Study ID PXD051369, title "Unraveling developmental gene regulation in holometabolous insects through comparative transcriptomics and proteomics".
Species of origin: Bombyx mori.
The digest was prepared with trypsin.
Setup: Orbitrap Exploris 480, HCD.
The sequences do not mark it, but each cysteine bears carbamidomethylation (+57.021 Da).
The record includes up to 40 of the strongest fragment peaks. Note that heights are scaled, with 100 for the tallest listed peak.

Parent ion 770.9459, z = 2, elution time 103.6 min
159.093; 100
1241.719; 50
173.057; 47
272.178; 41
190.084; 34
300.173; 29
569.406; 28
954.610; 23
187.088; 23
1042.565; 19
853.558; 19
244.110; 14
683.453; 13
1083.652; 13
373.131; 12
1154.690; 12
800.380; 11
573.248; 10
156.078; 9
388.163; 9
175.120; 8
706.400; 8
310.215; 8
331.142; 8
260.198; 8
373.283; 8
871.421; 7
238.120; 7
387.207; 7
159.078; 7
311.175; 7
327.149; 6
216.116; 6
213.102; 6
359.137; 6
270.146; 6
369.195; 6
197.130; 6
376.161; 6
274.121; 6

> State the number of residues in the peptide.
14 amino acid residues.

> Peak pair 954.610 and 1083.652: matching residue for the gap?
The observed gap, 129.042, agrees with the residue mass of glutamate (E), 129.043.

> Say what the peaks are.
260.198 = y2 +LK | 373.283 = y3 +L | 569.406 = y5 +PV | 683.453 = y6 +N | 853.558 = y8 +GI | 954.610 = y9 +T | 1083.652 = y10 +E | 1154.690 = y11 +A | 1241.719 = y12 +S | 300.173 = b2 +IW | 387.207 = b3 +S | 369.195 = b3-H2O | 272.178 = a2 | 159.078 = internal SA | 197.130 = internal PV | 274.121 = internal WS | 310.215 = internal PVL | 311.175 = internal NPV | 159.093 = W immonium

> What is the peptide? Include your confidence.
IWSAETGINPVLLK
Match confidence: confident, 99%

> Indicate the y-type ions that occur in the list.
y2, y3, y5, y6, y8, y9, y10, y11 and y12.

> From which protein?
Proteasomal ATPase-associated factor 1 (A0A8R2ANJ9), residues 163 to 176.

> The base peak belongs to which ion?
That's W immonium at m/z 159.093, in other words the immonium ion of tryptophan.

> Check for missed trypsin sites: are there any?
Zero missed sites.